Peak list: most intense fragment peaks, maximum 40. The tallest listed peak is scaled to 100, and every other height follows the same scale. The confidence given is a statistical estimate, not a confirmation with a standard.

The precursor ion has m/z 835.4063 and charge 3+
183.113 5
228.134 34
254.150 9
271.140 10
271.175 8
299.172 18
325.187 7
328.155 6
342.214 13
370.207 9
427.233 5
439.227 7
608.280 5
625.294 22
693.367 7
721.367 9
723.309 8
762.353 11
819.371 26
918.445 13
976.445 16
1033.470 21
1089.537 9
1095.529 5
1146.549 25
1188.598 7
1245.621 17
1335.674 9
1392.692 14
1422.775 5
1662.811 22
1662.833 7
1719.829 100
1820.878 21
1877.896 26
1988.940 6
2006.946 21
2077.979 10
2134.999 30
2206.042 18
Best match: GVAAAGAEGTPTEFVIDVH(cam)GETYR [0.70]
Marked peaks: 1719.829: y14 | 228.134: b3 | 2134.999: y19 | 819.371: y6 | 1877.896: y16 | 1146.549: y9 | 625.294: y5 | 2006.946: y17 | 1820.878: y15 | 1033.470: y8 | 299.172: b4 | 2206.042: y20 | 1245.621: y10 | 1392.692: y11 | 918.445: y7 | 342.214: a5 | 2077.979: y18 | 271.140: internal AAAG | 370.207: b5 | 271.175: a4 | 439.227: y3 | 1988.940: y17-H2O | 427.233: b6

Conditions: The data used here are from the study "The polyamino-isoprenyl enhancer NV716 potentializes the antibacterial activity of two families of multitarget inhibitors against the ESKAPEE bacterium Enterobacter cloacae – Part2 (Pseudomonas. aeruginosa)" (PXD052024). Sample organism: Pseudomonas aeruginosa BWHPSA046. Sample conditions: strain: PAO1; material: total cell lysate; extract: streptavidin enrichment of desthiobiotin-clicked proteins. Digest: trypsin. Source instrument: Q Exactive Plus. Peaks come from MaxQuant's processed lists, in which most multiply charged fragments are given as 1+.